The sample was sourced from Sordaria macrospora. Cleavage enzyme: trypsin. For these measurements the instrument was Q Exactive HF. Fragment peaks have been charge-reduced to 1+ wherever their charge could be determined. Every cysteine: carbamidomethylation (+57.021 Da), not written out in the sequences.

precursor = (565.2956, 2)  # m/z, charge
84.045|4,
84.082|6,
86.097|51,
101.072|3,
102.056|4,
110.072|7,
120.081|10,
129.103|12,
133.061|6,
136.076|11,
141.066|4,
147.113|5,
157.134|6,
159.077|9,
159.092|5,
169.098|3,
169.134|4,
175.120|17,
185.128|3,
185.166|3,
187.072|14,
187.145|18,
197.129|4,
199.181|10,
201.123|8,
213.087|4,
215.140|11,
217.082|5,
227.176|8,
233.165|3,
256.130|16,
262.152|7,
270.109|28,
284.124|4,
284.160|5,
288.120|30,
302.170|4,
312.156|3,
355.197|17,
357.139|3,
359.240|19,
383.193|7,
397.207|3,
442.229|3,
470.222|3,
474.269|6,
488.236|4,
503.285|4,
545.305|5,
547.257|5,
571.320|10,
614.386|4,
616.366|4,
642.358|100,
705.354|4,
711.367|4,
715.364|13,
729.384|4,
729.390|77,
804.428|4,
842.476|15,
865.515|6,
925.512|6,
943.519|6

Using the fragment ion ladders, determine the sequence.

A neutral mass of 1128.577 Da follows from the precursor at m/z 565.2956 with charge 2+.

y series, reading in from the C-terminus, initial value water plus a proton (19.018):
y1 175.120: +156.102 = R
y3 359.240: +184.120 = perhaps A + L/I (order unknown)
y4 474.269: +115.029 = D
y5 545.305: +71.036 = A
y6 642.358: +97.053 = P
y7 729.390: +87.032 = S
y8 842.476: +113.086 = L/I
y9 943.519: +101.043 = T
Remaining mass between the last y ion and MH+: 186.06 = perhaps W, or A + D, or E + G (order unknown)

b series, reading in from the N-terminus, initial value a proton (1.007):
b ion 187.072: +186.065 = perhaps W, or A + D, or E + G (order unknown)
b ion 288.120: +101.048 = T
b ion 488.236: +200.116 = perhaps L/I + S, or T + V (order unknown)

Reading, N- to C-terminus: <gap 186.065>TLSPAD<gap 184.120>R (unresolved stretches are given as masses). Mass does not tell L from I, so L stands for either.

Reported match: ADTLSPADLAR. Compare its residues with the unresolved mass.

186.065 = AD (calculated 186.064)
184.120 = LA (calculated 184.121)
Total: 1128.578 Da calculated, 1128.577 Da from the precursor.

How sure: 0.99
Marked peaks:
  86.097 immonium L/I
  157.134 int LA-CO
  159.077 a2
  169.098 int PA
  175.120 y1
  185.128 int LA
  187.072 b2
  187.145 int TL-CO
  197.129 int TL-H2O
  201.123 int LS
  215.140 int TL
  217.082 int DT
  256.130 int SPA
  270.109 b3-H2O
  284.124 int PAD
  284.160 int TLS-H2O
  288.120 b3
  302.170 int TLS
  359.240 y3
  383.193 b4-H2O
  397.207 int PADL
  470.222 b5-H2O
  474.269 y4
  488.236 b5
  545.305 y5
  642.358 y6
  729.390 y7
  842.476 y8
  925.512 y9-H2O
  943.519 y9